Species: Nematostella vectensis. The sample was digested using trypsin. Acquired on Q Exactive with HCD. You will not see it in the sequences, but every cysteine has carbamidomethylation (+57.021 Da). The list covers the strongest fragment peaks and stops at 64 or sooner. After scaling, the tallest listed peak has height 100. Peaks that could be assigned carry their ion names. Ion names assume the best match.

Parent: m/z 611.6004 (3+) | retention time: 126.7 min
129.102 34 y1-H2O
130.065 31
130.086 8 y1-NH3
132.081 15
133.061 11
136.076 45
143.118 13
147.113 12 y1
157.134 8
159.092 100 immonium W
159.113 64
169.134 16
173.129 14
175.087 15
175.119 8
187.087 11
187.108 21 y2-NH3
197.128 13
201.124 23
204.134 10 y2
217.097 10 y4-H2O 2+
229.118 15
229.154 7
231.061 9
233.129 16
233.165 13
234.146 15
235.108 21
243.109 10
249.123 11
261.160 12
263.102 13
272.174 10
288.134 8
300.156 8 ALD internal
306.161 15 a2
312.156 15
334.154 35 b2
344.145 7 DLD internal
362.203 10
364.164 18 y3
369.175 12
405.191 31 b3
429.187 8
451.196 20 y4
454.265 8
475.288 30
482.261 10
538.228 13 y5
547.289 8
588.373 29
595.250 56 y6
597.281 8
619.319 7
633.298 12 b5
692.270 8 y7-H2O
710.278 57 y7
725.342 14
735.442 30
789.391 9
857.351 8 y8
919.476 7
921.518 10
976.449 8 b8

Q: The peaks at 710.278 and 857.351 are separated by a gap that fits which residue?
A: A gap of 147.073 fits phenylalanine (F), residue mass 147.068.

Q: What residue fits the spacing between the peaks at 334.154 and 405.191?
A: Measured gap 71.037 versus residue mass 71.037: a match to alanine (A).

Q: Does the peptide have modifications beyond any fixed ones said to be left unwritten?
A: No modifications to list.

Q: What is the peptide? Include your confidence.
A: FWALDLDDFDGSSCGK
Confidence: 0.99